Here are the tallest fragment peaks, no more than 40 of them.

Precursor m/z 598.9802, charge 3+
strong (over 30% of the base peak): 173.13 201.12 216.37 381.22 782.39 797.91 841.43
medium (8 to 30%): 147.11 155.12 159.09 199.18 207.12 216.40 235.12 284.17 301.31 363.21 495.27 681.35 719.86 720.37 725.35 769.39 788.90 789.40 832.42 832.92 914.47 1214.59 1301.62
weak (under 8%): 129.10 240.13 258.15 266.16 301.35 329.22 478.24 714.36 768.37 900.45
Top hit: LSGVERANSVTWNPHK [high, 99%]
Modifications: none
Elemental formula: C78H123N25O24
Calculated monoisotopic mass: 1793.9173 Da
Error: +0.8 ppm
Bonds covered: 11 of 15
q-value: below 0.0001
Protein: Glutamate decarboxylase 2 (Gad2, P48320)
Residues: 381-396
Neutral mass: 1793.919 Da
Order taken from the database: E5-S9
Assignments: 129.10 is y1-H2O, 147.11 is y1, 159.09 is W immonium, 173.13 is a2, 201.12 is b2, 207.12 is int. PH-CO, 235.12 is int. PH, 240.13 is b3-H2O, 258.15 is b3, 266.16 is y2-H2O, 284.17 is y2, 363.21 is y3-H2O, 381.22 is y3, 478.24 is y4-NH3, 495.27 is y4, 681.35 is y5, 719.86 is y12 2+, 720.37 is y12 2+ 13C, 782.39 is y6, 788.90 is y14-H2O 2+, 789.40 is y14-NH3 2+, 797.91 is y14 2+, 832.42 is y15-H2O 2+, 832.92 is y15-NH3 2+, 841.43 is y15 2+, 914.47 is b9

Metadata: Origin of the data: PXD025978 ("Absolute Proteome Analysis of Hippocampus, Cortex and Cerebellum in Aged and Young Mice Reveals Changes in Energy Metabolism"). The material is from Mus musculus. The sample: strain: C57BL/10J; extract: SDS lysate, MED FASP LysC and trypsin digest. The protease here was trypsin. Measured on Q Exactive HF (HCD).